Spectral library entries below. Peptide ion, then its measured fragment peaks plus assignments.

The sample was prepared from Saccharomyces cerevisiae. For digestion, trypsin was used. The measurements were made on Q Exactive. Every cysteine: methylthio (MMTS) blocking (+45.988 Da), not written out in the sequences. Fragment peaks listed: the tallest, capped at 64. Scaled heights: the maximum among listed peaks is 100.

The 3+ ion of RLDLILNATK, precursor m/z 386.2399
84.081 = 10.5 = K-NH3 immonium
86.097 = 100.0 = L/I immonium
87.056 = 1.1 = N immonium
97.065 = 1.7
101.060 = 1.2
109.065 = 1.5
110.072 = 2.5
117.102 = 1.3
120.081 = 7.6
129.102 = 6.2 = y1-H2O
130.087 = 2.7 = y1-NH3
136.076 = 3.0
141.102 = 4.6
147.112 = 5.7 = y1
158.092 = 1.4
159.091 = 1.1
169.133 = 1.4
172.133 = 1.2
175.119 = 8.3
197.128 = 1.0
199.180 = 19.7 = int(LI-CO)
200.138 = 1.0 = int(LN-CO)
211.107 = 1.6
227.174 = 8.1 = int(LI)
228.133 = 7.3 = int(LN)
230.150 = 1.8 = y2-H2O
248.160 = 8.1 = y2
254.146 = 1.0
255.120 = 1.6
272.173 = 1.5
299.171 = 1.1 = int(LNA)
319.196 = 5.9 = y3
327.077 = 1.3
369.123 = 1.2
416.216 = 2.8 = y4-NH3
430.244 = 1.6
432.256 = 11.1
433.240 = 11.1 = y4
470.306 = 2.7 = a4
472.287 = 9.4
498.302 = 40.9 = b4
538.305 = 1.6
544.336 = 1.1
545.339 = 25.0
546.326 = 23.8 = y5
583.390 = 3.8 = a5
584.386 = 1.3
611.386 = 15.4 = b5
658.368 = 4.9
711.453 = 3.8
Probability: 99%

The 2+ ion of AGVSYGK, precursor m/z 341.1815
55.055 = 1.9
56.050 = 5.5
60.045 = 10.0 = S immonium
70.029 = 2.4
70.065 = 16.9
72.081 = 100.0 = V immonium
74.060 = 15.2
84.044 = 13.5
84.081 = 31.1 = K-NH3 immonium
86.096 = 24.0
87.055 = 2.0
88.039 = 22.1
91.057 = 5.4
97.479 = 2.2
101.071 = 13.8 = a2
102.055 = 5.6
110.071 = 14.4
112.087 = 2.5
115.050 = 1.9
120.080 = 14.3
129.065 = 25.3 = b2
129.102 = 36.6 = y1-H2O
130.086 = 9.0 = y1-NH3
133.060 = 19.5
136.075 = 26.0 = Y immonium
147.112 = 16.3 = y1
157.059 = 2.2
157.096 = 4.5 = int(GV)
158.091 = 4.2
171.075 = 8.7
173.127 = 5.3
175.118 = 28.4
183.111 = 2.1
186.123 = 8.6 = y2-H2O
187.106 = 4.9 = y2-NH3
189.085 = 7.6
204.133 = 40.8 = y2
209.054 = 3.6
217.081 = 5.9
223.106 = 4.9 = int(SY-CO)
224.102 = 5.3
227.064 = 3.9
232.138 = 2.4
235.106 = 1.9
244.091 = 2.5
244.128 = 2.3 = int(GVS)
249.158 = 4.7
251.101 = 5.7 = int(SY)
269.090 = 6.2
290.143 = 15.0
301.127 = 1.9
319.171 = 6.0
359.026 = 20.9
367.195 = 21.4 = y3
404.223 = 5.7
436.218 = 2.0 = y4-H2O
437.212 = 23.0
454.227 = 54.2 = y4
466.237 = 19.9
517.306 = 1.9
548.241 = 5.9
553.293 = 8.7 = y5
581.268 = 7.2
610.315 = 30.1 = y6
Probability: 99%

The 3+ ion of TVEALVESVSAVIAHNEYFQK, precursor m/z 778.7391
169.133 = 5.0
173.128 = 100.0 = a2
185.128 = 2.8 = int(AL)
185.164 = 5.9 = int(LV-CO)
201.087 = 9.9 = int(EA)
201.104 = 2.8
201.122 = 44.3 = b2
213.159 = 2.5 = int(LV)
226.117 = 7.3
227.138 = 6.0
229.117 = 10.4 = int(VE)
240.133 = 2.5
249.108 = 9.0
258.145 = 6.9 = y2-NH3
261.126 = 4.7
263.101 = 6.2
296.160 = 2.7 = int(EAL-H2O)
298.138 = 6.9 = int(VES-H2O)
314.170 = 13.6 = int(EAL)
316.150 = 2.7 = int(VES)
330.165 = 14.5 = b3
340.162 = 4.5
372.157 = 2.8
383.190 = 7.3 = b4-H2O
397.207 = 5.0
401.201 = 16.7 = b4
406.146 = 2.8
413.238 = 5.2 = int(VEAL)
422.239 = 5.7 = y3
457.239 = 6.5
459.221 = 9.7
475.251 = 5.9
482.260 = 4.5
496.273 = 8.1 = b5-H2O
498.329 = 5.2
513.780 = 9.6
514.284 = 10.8 = b5
555.275 = 2.7
574.313 = 5.9
585.301 = 6.7 = y4
666.263 = 7.8
796.910 = 5.0 = y14^2
797.403 = 7.8
801.442 = 11.4
828.384 = 7.3 = y6
844.388 = 4.3
861.421 = 7.5 = y15^2
910.959 = 8.8 = y16^2
965.443 = 19.0 = y7
967.490 = 5.0 = y17^2
972.425 = 2.8
1009.521 = 4.7
1026.553 = 19.2
1036.479 = 24.5 = y8
1067.538 = 6.5 = y19^2
1097.589 = 2.5
1132.541 = 2.8 = y9-NH3
1149.568 = 22.1 = y9
1212.609 = 4.2
1248.633 = 14.5 = y10
1319.653 = 7.8
1406.690 = 21.0 = y12
1592.815 = 9.5 = y14
1721.836 = 7.3 = y15
Probability: 99%

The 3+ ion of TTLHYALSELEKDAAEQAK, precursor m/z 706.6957
147.113 = 42.3 = y1
166.061 = 9.7
173.128 = 18.2
175.119 = 20.1
185.092 = 22.3 = b2-H2O
186.087 = 23.1
200.140 = 8.9 = y2-H2O
201.123 = 16.3 = y2-NH3
203.102 = 24.1 = b2
207.113 = 9.1 = int(YA-CO)
218.149 = 31.1 = y2
223.155 = 19.4 = int(LH-CO)
234.123 = 17.1
235.106 = 9.1 = int(YA)
240.134 = 16.2
244.165 = 19.1
251.150 = 55.9 = int(LH)
273.134 = 10.0 = int(HY-CO)
297.118 = 9.8
301.130 = 28.3 = int(HY)
341.218 = 70.3
346.209 = 22.7 = y3
425.249 = 19.0 = a4
446.271 = 24.3
453.247 = 29.4 = b4
546.289 = 17.8 = y5
559.355 = 51.6
588.313 = 9.2 = a5
598.354 = 30.1
601.634 = 9.0 = y16^3
601.969 = 23.5
616.311 = 29.3 = b5
617.319 = 49.5 = y6
674.378 = 45.6
678.354 = 17.1
687.343 = 28.1 = b6
716.369 = 9.6 = y13^2
732.350 = 84.6 = y7
745.423 = 29.2
746.416 = 9.3
751.882 = 35.4 = y14^2
773.356 = 19.9
783.428 = 21.8
800.432 = 22.3 = b7
833.412 = 61.2 = y15^2
859.461 = 63.1
860.450 = 59.9 = y8
881.923 = 27.6
894.469 = 21.2
901.950 = 33.5 = y16^2
911.493 = 51.5
913.475 = 31.1
930.495 = 100.0
989.480 = 29.6 = y9
998.501 = 26.0 = b9-H2O
1016.505 = 22.2 = b9
1043.582 = 31.2
1074.564 = 37.0
1102.567 = 17.6 = y10
1129.583 = 25.2 = b10
1206.642 = 9.5
1258.641 = 24.3 = b11
1259.663 = 16.4
1318.648 = 18.4 = y12
Probability: 99%